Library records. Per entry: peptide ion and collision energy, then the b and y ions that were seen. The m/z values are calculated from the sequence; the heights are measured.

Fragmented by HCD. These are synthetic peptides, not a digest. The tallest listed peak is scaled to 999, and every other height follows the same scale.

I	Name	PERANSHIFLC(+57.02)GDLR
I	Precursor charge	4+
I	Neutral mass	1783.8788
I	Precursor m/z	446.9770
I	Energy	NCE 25
1. [175.1190] 93 <y1>
2. [288.2030] 580 <y2>
3. [302.4911] 58 <b8+++>
4. [310.6447] 173 <y5++>
5. [351.5139] 154 <b9+++>
6. [367.1867] 53 <y6++>
7. [389.2086] 89 <b10+++>
8. [396.6910] 764 <b7++>
9. [403.2299] 106 <y3>
10. [453.2330] 902 <b8++>
11. [454.2408] 131 <b4>
12. [460.2514] 619 <y4>
13. [497.2629] 33 <y8++>
14. [526.7672] 999 <b9++>
15. [563.2826] 57 <y14+++>
16. [583.3093] 513 <b10++>
17. [620.2820] 652 <y5>
18. [663.3246] 26 <b11++>
19. [691.8353] 28 <b12++>
20. [733.3661] 178 <y6>
21. [792.3748] 104 <b7>
22. [880.4346] 40 <y7>

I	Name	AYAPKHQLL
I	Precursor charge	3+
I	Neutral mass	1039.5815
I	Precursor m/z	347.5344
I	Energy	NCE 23
1. [132.1019] 423 <y1>
2. [235.1077] 354 <b2>
3. [245.1860] 86 <y2>
4. [306.1448] 11 <b3>
5. [319.7029] 12 <y5++>
6. [334.6794] 9 <b6++>
7. [368.2292] 825 <y6++>
8. [373.2445] 19 <y3>
9. [398.7086] 84 <b7++>
10. [403.7478] 999 <y7++>
11. [485.2794] 427 <y8++>
12. [510.3035] 117 <y4>
13. [638.3984] 72 <y5>
14. [668.3515] 11 <b6>
15. [735.4512] 337 <y6>
16. [796.4100] 17 <b7>
17. [806.4883] 23 <y7>

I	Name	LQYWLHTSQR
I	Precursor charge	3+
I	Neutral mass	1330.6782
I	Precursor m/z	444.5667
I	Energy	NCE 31
1. [175.1190] 138 <y1>
2. [242.1499] 250 <b2>
3. [303.1775] 40 <y2>
4. [314.6617] 493 <y5++>
5. [371.2037] 256 <y6++>
6. [390.2096] 231 <y3>
7. [405.2133] 20 <b3>
8. [421.2214] 5 <b6++>
9. [464.2434] 264 <y7++>
10. [491.2572] 754 <y4>
11. [545.7751] 353 <y8++>
12. [591.2925] 12 <b4>
13. [609.8044] 38 <y9++>
14. [628.3162] 999 <y5>
15. [704.3766] 3 <b5>
16. [741.4002] 620 <y6>
17. [927.4796] 185 <y7>
18. [1090.5428] 11 <y8>

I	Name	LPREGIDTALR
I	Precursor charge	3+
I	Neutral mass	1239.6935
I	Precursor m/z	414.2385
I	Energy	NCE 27
1. [175.1190] 46 <y1>
2. [211.1441] 22 <b2>
3. [230.6475] 17 <y4++>
4. [277.1583] 12 <b5++>
5. [288.1610] 7 <y5++>
6. [288.2030] 60 <y2>
7. [333.7003] 9 <b6++>
8. [359.2401] 110 <y3>
9. [367.2452] 6 <b3>
10. [391.2138] 63 <b7++>
11. [460.2878] 163 <y4>
12. [515.7856] 69 <y9++>
13. [553.3093] 109 <b5>
14. [564.3120] 999 <y10++>
15. [575.3148] 204 <y5>
16. [666.3933] 43 <b6>
17. [781.4203] 29 <b7>
18. [953.5051] 6 <b9>

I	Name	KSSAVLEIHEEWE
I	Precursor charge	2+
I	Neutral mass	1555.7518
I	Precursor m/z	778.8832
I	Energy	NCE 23
1. [148.0604] 56 <y1>
2. [216.1343] 79 <b2>
3. [303.1663] 16 <b3>
4. [334.1397] 373 <y2>
5. [374.2034] 62 <b4>
6. [463.1823] 55 <y3>
7. [473.2718] 183 <b5>
8. [483.2744] 93 <b9++>
9. [547.7957] 138 <b10++>
10. [586.3559] 180 <b6>
11. [592.2249] 72 <y4>
12. [612.3170] 999 <b11++>
13. [705.3566] 863 <b12++>
14. [715.3985] 223 <b7>
15. [729.2839] 389 <y5>
16. [828.4825] 262 <b8>
17. [842.3679] 237 <y6>
18. [965.5414] 209 <b9>
19. [971.4105] 173 <y7>
20. [1084.4945] 240 <y8>
21. [1094.5841] 190 <b10>
22. [1183.5630] 90 <y9>
23. [1223.6266] 360 <b11>
24. [1254.6001] 29 <y10>
25. [1341.6321] 120 <y11>
26. [1409.7059] 39 <b12>
27. [1428.6642] 172 <y12>

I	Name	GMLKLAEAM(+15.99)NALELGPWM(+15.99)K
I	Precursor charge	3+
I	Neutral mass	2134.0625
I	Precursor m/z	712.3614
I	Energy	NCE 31
1. [147.1128] 516 <y1>
2. [189.0692] 184 <b2>
3. [272.1698] 362 <b5++>
4. [294.1482] 320 <y2>
5. [302.1533] 69 <b3>
6. [407.7282] 98 <b8++>
7. [480.2275] 115 <y3>
8. [481.2459] 238 <b9++>
9. [538.2674] 208 <b10++>
10. [543.3323] 143 <b5>
11. [573.7859] 877 <b11++>
12. [577.2803] 648 <y4>
13. [614.3694] 280 <b6>
14. [630.3279] 85 <b12++>
15. [634.3018] 999 <y5>
16. [694.8492] 123 <b13++>
17. [743.4120] 325 <b7>
18. [747.3858] 617 <y6>
19. [751.3913] 85 <b14++>
20. [779.9020] 140 <b15++>
21. [814.4492] 562 <b8>
22. [876.4284] 700 <y7>
23. [921.4681] 167 <b17++>
24. [961.4846] 288 <b9>
25. [989.5125] 696 <y8>
26. [1060.5496] 93 <y9>
27. [1075.5275] 130 <b10>
28. [1146.5646] 224 <b11>
29. [1174.5925] 108 <y10>

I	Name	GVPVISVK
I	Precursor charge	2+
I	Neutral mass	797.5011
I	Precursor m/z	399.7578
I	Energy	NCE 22
1. [147.1128] 8 <y1>
2. [157.0972] 55 <b2>
3. [246.1812] 2 <y2>
4. [254.1499] 1 <b3>
5. [321.7129] 999 <y6++>
6. [333.2133] 11 <y3>
7. [371.2471] 1 <y7++>
8. [446.2973] 48 <y4>
9. [545.3657] 21 <y5>
10. [642.4185] 239 <y6>

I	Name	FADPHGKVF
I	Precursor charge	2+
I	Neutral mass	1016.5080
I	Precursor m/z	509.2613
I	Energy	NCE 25
1. [166.0863] 589 <y1>
2. [219.1128] 379 <b2>
3. [265.1547] 173 <y2>
4. [294.1686] 122 <y5++>
5. [334.1397] 649 <b3>
6. [342.6950] 885 <y6++>
7. [377.1876] 91 <b7++>
8. [400.2085] 441 <y7++>
9. [426.7218] 794 <b8++>
10. [435.7271] 341 <y8++>
11. [450.2711] 229 <y4>
12. [568.2514] 96 <b5>
13. [587.3300] 120 <y5>
14. [684.3828] 999 <y6>
15. [753.3679] 320 <b7>
16. [799.4097] 286 <y7>
17. [852.4363] 265 <b8>
18. [870.4468] 130 <y8>

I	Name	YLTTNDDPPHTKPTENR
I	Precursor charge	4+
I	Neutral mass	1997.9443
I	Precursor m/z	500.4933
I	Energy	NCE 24
1. [277.1547] 308 <b2>
2. [308.6561] 29 <y5++>
3. [328.1737] 24 <y8+++>
4. [378.2024] 39 <b3>
5. [392.8755] 618 <y10+++>
6. [423.2274] 12 <y7++>
7. [431.2178] 51 <y11+++>
8. [469.5602] 17 <y12+++>
9. [491.7569] 881 <y8++>
10. [507.5745] 115 <y13+++>
11. [540.2833] 90 <y9++>
12. [541.2570] 178 <y14+++>
13. [574.9396] 785 <y15+++>
14. [588.8096] 999 <y10++>
15. [612.6343] 99 <y16+++>
16. [616.3049] 67 <y5>
17. [646.3231] 72 <y11++>
18. [703.8366] 130 <y12++>
19. [760.8580] 500 <y13++>
20. [811.3819] 81 <y14++>
21. [823.3469] 40 <b7>
22. [861.9057] 13 <y15++>

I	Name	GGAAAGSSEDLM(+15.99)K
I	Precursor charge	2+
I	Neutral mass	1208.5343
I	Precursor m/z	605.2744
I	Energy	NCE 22
1. [115.0502] 5 <b2>
2. [147.1128] 64 <y1>
3. [186.0873] 195 <b3>
4. [257.1244] 461 <b4>
5. [294.1482] 59 <y2>
6. [328.1616] 734 <b5>
7. [385.1830] 160 <b6>
8. [407.2323] 37 <y3>
9. [441.6973] 9 <y8++>
10. [472.2150] 81 <b7>
11. [477.2159] 50 <y9++>
12. [512.7344] 233 <y10++>
13. [522.2592] 64 <y4>
14. [548.2530] 76 <y11++>
15. [559.2471] 29 <b8>
16. [576.7637] 12 <y12++>
17. [651.3018] 82 <y5>
18. [688.2897] 25 <b9>
19. [738.3339] 182 <y6>
20. [803.3166] 17 <b10>
21. [825.3658] 225 <y7>
22. [882.3873] 999 <y8>
23. [916.4007] 22 <b11>
24. [953.4244] 467 <y9>
25. [1024.4615] 57 <y10>
26. [1063.4360] 40 <b12>

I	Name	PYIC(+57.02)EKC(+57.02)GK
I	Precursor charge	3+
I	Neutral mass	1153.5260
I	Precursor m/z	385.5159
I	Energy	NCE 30
1. [147.1128] 199 <y1>
2. [204.1343] 116 <y2>
3. [261.1234] 297 <b2>
4. [364.1649] 333 <y3>
5. [374.2074] 91 <b3>
6. [391.1702] 438 <y6++>
7. [447.7122] 331 <y7++>
8. [492.2599] 268 <y4>
9. [529.2439] 278 <y8++>
10. [621.3025] 238 <y5>
11. [781.3331] 999 <y6>
12. [894.4172] 150 <y7>

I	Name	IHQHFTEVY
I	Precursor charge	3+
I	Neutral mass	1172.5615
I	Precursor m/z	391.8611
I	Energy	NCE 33
1. [182.0812] 999 <y1>
2. [251.1503] 371 <b2>
3. [258.6375] 57 <b4++>
4. [332.1717] 106 <b5++>
5. [379.2088] 205 <b3>
6. [382.6956] 227 <b6++>
7. [447.2169] 144 <b7++>
8. [516.2678] 317 <b4>
9. [663.3362] 102 <b5>
10. [764.3839] 49 <b6>
11. [893.4265] 65 <b7>

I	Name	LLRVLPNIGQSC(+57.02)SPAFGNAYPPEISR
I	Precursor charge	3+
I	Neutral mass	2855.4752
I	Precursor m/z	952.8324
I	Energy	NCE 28
1. [175.1190] 39 <y1>
2. [227.1754] 9 <b2>
3. [262.1510] 59 <y2>
4. [301.1689] 33 <y5++>
5. [349.6952] 274 <y6++>
6. [375.2350] 65 <y3>
7. [383.2765] 38 <b3>
8. [403.7660] 13 <b7++>
9. [431.2269] 8 <y7++>
10. [460.3080] 14 <b8++>
11. [482.3449] 46 <b4>
12. [488.8188] 12 <b9++>
13. [504.2776] 22 <y4>
14. [552.8480] 17 <b10++>
15. [595.4290] 370 <b5>
16. [601.3304] 153 <y5>
17. [692.4818] 10 <b6>
18. [698.3832] 999 <y6>
19. [709.8568] 56 <y13++>
20. [719.8954] 14 <b13++>
21. [753.3728] 14 <y14++>
22. [803.9403] 21 <b15++>
23. [806.5247] 92 <b7>
24. [861.4465] 233 <y7>
25. [877.4745] 18 <b16++>
26. [919.6088] 137 <b8>
27. [932.4836] 110 <y8>
28. [969.4442] 8 <y18++>
29. [976.6302] 57 <b9>
30. [998.5253] 48 <b19++>
31. [1046.5265] 72 <y9>
32. [1080.0570] 6 <b20++>
33. [1103.5480] 221 <y10>
34. [1131.5341] 21 <y21++>
35. [1191.7208] 35 <b11>
36. [1250.6165] 93 <y11>
37. [1321.6536] 31 <y12>
38. [1351.7515] 32 <b12>
39. [1418.7063] 131 <y13>
40. [1438.7834] 85 <b13>
41. [1505.7383] 20 <y14>
42. [1606.8734] 22 <b15>
43. [1665.7689] 8 <y15>